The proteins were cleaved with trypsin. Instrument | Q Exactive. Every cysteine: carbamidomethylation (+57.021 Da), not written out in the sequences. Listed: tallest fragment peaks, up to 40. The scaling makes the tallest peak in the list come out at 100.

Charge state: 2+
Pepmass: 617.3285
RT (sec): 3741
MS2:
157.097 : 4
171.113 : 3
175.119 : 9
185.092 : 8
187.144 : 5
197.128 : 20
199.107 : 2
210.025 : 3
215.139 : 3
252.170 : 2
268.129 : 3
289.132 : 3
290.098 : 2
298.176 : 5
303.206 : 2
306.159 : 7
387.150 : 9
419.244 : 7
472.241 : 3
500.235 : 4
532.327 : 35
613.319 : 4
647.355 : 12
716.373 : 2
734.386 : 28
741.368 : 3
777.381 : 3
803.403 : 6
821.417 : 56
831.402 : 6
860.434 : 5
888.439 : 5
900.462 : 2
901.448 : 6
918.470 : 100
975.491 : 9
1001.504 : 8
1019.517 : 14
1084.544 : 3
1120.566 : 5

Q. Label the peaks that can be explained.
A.
* 157.10 = internal PS-CO
* 171.11 = internal TP-CO
* 175.12 = y1
* 185.09 = internal PS
* 187.14 = a2
* 197.13 = b2-H2O
* 199.11 = internal TP
* 215.14 = b2
* 289.13 = y2-NH3
* 290.10 = internal SSD
* 298.18 = b3-H2O
* 306.16 = y2
* 387.15 = internal PSSD
* 419.24 = y3
* 500.24 = internal PSSDL
* 532.33 = y4
* 613.32 = internal PSSDLI
* 647.36 = y5
* 716.37 = y6-H2O
* 734.39 = y6
* 803.40 = y7-H2O
* 821.42 = y7
* 900.46 = y8-H2O
* 901.45 = y8-NH3
* 918.47 = y8
* 1001.50 = y9-H2O
* 1019.52 = y9
* 1120.57 = y10

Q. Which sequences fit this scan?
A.
1) LTTPSSDLIMR, 99%

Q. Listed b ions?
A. b2.

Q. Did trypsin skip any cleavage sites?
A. None.

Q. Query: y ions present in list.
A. y1, y2, y3, y4, y5, y6, y7, y8, y9 and y10.

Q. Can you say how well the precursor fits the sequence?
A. The expected m/z is 617.3290, making the error -0.8 ppm.